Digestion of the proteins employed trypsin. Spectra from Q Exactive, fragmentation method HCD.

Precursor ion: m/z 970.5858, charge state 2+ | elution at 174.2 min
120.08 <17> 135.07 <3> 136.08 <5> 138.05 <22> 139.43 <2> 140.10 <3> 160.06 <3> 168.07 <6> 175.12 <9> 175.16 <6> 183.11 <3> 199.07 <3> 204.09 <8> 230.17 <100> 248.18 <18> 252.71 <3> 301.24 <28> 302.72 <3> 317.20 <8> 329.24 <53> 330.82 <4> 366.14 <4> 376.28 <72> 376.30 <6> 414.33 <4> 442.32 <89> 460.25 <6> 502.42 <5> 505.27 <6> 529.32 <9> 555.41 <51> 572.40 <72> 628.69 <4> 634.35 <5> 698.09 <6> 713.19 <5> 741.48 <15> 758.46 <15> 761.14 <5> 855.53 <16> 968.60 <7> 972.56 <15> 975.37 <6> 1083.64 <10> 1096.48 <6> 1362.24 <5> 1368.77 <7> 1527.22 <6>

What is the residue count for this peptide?
13 residues long.

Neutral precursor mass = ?
Multiplying (m/z − 1.00728) by 2 gives a neutral mass of 1939.157 Da.

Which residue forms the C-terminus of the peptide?
Lysine [K].

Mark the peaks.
{"intact tag": 230.17, "a1": 301.24, "b1": 329.24, "y1": 376.28, "a2": 414.33, "b2": 442.32, "b3": 555.41, "y3": 572.40, "b4": 741.48, "y5": 758.46, "b5": 855.53, "b6": 968.60, "y7": 972.56, "b7": 1083.64, "b10": 1368.77}

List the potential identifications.
[+229.1629]-VLIWNLDVGEPVK[+229.1629] (confidence 99%)

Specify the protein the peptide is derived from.
Coronin-2B (CORO2B, Q9UQ03), residues 162 to 174.